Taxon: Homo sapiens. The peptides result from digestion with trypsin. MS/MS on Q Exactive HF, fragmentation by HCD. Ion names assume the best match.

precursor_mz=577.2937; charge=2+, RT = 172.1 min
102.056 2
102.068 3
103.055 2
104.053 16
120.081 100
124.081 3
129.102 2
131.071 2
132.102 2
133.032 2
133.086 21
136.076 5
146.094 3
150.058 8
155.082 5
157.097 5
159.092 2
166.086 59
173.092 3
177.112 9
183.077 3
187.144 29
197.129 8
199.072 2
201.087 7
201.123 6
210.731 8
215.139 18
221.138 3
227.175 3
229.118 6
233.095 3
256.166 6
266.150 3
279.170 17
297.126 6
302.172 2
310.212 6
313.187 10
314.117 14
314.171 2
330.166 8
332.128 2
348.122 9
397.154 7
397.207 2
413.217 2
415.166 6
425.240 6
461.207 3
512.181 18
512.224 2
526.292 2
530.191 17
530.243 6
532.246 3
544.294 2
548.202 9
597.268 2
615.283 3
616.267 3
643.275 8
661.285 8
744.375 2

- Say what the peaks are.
  a1: 102.056
imm. M: 104.053
imm. F: 120.081
y1: 166.086
a2: 173.092
b2-H2O: 183.077
int. IT-CO: 187.144
int. IT-H2O: 197.129
b2: 201.087
int. DI-CO: 201.123
int. IT: 215.139
int. II: 227.175
int. DI: 229.118
int. MT: 233.095
y2: 279.170
b3-H2O: 314.117
int. TDI: 330.166
b3: 332.128
int. MTD: 348.122
b4-H2O: 415.166
int. MTDI: 461.207
b5-H2O: 530.191
b5: 548.202
b6-H2O: 643.275
b6: 661.285

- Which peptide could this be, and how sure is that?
  EAMTDIITLF
Match probability: 99%
Other contenders: none in contention

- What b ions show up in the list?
  b2, b3, b5 and b6.

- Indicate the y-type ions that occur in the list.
  y1 and y2.

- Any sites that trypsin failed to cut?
  Zero missed sites.